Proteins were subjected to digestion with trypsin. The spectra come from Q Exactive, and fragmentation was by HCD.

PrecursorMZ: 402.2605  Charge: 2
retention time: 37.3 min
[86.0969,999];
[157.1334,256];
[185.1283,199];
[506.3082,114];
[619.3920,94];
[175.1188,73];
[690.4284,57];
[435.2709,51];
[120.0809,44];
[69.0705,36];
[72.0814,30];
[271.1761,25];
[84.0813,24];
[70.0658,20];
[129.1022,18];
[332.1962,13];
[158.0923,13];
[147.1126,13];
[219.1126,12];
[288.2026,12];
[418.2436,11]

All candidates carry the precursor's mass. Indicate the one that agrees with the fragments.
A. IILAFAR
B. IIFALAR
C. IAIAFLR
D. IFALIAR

Result: C, IAIAFLR. Matched b and y ion counts: 2 for A, 2 for B, 7 for C and 3 for D.

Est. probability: 99%
Marked peaks:
imm L/I 86.10
imm F 120.08
a2 157.13
y1-NH3 158.09
y1 175.12
b2 185.13
int AF 219.11
y2-NH3 271.18
y2 288.20
int IAF 332.20
y3-NH3 418.24
y3 435.27
y4 506.31
y5 619.39
y6 690.43